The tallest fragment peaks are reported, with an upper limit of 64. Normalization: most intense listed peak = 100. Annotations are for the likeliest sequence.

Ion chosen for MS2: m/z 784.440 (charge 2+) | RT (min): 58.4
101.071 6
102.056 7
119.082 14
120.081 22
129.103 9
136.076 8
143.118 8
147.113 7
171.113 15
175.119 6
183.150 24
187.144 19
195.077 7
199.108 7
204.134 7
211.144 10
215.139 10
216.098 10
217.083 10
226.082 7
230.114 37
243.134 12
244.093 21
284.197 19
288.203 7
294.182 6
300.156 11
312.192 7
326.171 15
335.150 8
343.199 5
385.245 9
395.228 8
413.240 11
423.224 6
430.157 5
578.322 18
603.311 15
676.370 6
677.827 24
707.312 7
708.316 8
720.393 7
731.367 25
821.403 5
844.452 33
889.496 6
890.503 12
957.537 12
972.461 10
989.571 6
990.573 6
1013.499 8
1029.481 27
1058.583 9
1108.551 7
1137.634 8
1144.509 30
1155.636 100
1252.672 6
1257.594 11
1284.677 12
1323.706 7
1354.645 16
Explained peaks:
175.119: y1 +R
288.203: y2 +L
603.311: y5 +GEE
731.367: y6 +Q
844.452: y7 +I
957.537: y8 +I
1058.583: y9 +T
1155.636: y10 +P
578.322: y10²⁺
1284.677: y11 +E
171.113: b2 +LG
284.197: b3 +I
413.240: b4 +E
1137.634: y10-H2O
395.228: b4-H2O
143.118: a2
385.245: a4
294.182: int. PTI-H2O
300.156: int. GIE
312.192: int. PTI
101.071: Q immonium
102.056: E immonium
Candidate: LGIEPTIIQGEELR
Estimated confidence: very high, 99%
Modifications: none
Molecular formula: C69H118N18O23
Calculated mass: 1566.8617 Da
Explained intensity: 42%
Cleavages seen: 10 of 13
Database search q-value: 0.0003
Protein: Probable aminopeptidase NPEPL1 (LOC116306163, A0A6P8IY42)
Location: 202-215
Observed mass: 1566.865 Da
Residues the ladder does not order: L1-G2, G10-E12

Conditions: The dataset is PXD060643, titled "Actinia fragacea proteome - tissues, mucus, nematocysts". The sample under study is from Actinia fragacea. Conditions of this sample: extract: SDT buffer protein extract, trypsin digest. Digested with trypsin. Acquired on Q Exactive HF with HCD.